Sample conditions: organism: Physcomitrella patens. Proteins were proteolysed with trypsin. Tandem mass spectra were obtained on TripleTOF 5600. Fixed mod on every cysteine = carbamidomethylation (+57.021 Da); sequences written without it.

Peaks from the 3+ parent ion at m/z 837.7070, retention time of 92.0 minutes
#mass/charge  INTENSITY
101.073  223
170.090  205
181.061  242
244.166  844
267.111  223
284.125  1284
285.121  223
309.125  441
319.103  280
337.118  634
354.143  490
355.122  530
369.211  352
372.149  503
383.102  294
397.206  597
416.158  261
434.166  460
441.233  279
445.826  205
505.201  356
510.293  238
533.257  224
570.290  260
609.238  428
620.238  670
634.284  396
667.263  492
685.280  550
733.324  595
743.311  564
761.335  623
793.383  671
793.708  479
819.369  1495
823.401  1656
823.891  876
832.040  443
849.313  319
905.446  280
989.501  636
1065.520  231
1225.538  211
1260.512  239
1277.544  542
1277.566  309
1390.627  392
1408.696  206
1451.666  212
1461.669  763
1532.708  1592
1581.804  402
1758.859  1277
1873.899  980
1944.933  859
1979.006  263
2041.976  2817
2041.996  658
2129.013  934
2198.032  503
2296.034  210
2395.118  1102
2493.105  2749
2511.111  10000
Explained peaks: y2 at 244.17 | y5 at 634.28 | y10 at 1277.54 | y11 at 1390.63 | y12 at 1461.67 | y13 at 1532.71 | y14++ at 823.40 | y15 at 1758.86 | y16 at 1873.90 | y17 at 1944.93 | y18 at 2041.98 | y19 at 2129.01 | y20 at 2296.03 | b3 at 383.10 | y5-CH4SO at 570.29 | y10-NH3 at 1260.51 | y20-H3PO4 at 2198.03 | b3-H3PO4 at 285.12 | b4-H3PO4 at 372.15 | b8-NH3 at 849.31 | precursor-NH3+++ at 832.04 | precursor at 2511.11 | int. PAD at 284.13 | int. PADL at 397.21 | int. PADLL at 510.29
Sequence: QSS[Phospho]SPADLLAAINEREDEM[Oxidation]NPK (toss-up); alternatively QSSS[Phospho]PADLLAAINEREDEM[Oxidation]NPK (long shot); alternatively QS[Phospho]SSPADLLAAINEREDEM[Oxidation]NPK (long shot)
Localization is not certain.